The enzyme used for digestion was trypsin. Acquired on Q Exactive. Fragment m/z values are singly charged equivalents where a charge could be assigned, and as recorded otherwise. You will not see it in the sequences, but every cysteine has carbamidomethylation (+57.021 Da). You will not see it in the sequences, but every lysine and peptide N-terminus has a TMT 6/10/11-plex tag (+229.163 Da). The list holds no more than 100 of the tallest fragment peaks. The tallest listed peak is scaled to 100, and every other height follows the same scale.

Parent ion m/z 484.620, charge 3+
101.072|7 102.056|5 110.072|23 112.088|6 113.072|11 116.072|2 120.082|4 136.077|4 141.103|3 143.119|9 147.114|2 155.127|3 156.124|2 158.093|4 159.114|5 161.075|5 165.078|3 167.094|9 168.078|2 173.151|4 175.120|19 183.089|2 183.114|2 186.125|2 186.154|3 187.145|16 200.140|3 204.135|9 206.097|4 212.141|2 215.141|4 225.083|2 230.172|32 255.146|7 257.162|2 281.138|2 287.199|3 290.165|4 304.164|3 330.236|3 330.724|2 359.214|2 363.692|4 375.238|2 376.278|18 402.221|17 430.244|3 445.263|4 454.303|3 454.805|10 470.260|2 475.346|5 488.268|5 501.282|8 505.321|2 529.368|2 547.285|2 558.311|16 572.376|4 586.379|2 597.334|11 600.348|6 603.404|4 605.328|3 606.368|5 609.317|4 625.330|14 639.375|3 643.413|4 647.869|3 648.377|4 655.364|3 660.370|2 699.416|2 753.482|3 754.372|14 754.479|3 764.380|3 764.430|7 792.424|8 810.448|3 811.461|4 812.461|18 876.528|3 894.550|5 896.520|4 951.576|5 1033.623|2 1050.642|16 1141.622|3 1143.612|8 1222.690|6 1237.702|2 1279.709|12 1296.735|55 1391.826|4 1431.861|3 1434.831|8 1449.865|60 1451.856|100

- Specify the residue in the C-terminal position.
  Arginine, R.

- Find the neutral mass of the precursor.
  First m/z − 1.00728, then × 3: 1450.838 Da.

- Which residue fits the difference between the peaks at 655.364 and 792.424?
  The spacing of 137.060 matches histidine (H), whose residue mass is 137.059.

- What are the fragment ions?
  175.120 [y(1) +R] | 330.724 [y(4) 2+ +AGK] | 894.550 [y(6) +PH] | 951.576 [y(7) +G] | 1050.642 [y(8) +V] | 402.221 [b(2) +GD] | 558.311 [b(4) +VG] | 655.364 [b(5) +P] | 792.424 [b(6) +H] | 639.375 [b(9) 2+ +AGK] | 158.093 [y(1)-NH3] | 572.376 [y(3)-NH3] | 643.413 [y(4)-NH3] | 1033.623 [y(8)-NH3] | 764.430 [a(6)] | 1451.856 [precursor] | 110.072 [Imm-H] | 112.088 [Imm-R-NH3] | 230.172 [intact tag]

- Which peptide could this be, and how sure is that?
  GDVGPHAGKR
Chance of being right: 0.99

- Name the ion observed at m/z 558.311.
  m/z 558.311 is b(4): the first 4 residues (GDVG), charge 1+.